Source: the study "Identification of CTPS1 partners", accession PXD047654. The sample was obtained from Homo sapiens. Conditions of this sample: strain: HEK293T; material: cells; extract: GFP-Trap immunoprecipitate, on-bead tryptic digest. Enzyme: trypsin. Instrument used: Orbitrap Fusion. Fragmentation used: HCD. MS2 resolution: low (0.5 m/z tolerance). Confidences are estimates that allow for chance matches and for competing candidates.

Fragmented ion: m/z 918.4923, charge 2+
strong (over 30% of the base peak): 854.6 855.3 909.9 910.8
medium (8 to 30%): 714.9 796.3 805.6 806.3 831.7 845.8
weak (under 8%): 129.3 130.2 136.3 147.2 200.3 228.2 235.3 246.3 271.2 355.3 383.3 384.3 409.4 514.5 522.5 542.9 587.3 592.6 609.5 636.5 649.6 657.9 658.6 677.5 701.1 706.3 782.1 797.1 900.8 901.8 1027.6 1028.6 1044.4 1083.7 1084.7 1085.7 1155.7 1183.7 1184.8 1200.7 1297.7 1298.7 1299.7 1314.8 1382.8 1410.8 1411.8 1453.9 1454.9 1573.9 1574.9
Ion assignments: 147.2: y1 +K; 246.3: y2 +V; 409.4: y3 +Y; 636.5: y5 +NL; 805.6: y13^2; 383.3: b3 +[Gln->pyro-Glu]-QDR; 1200.7: b10; 657.9: b11^2 +N; 796.3: b13^2 +LY; 845.8: b14^2 +V; 129.3: y1-H2O; 1027.6: b8-NH3; 1084.7: b9-NH3; 1183.7: b10-NH3; 1297.7: b11-NH3; 1410.8: b12-NH3; 909.9: precursor-H2O^2; 136.3: immonium Y; 384.3: b3 iso1; 1028.6: b8-NH3 iso1; 1085.7: b9-NH3 iso1; 1184.8: b10-NH3 iso1; 1298.7: b11-NH3 iso1; 1411.8: b12-NH3 iso1
Hits: {"[Gln->pyro-Glu]-QDRITRYQGVNLYVK": 0.99}
Modifications: cyclisation to pyroglutamate on the N-terminus; Formula: C82H130N24O24; Theoretical neutral mass: 1834.9690 Da; Backbone bonds with an ion: 7 of 14; Taxon: Homo sapiens; Precursor neutral mass: 1834.970 Da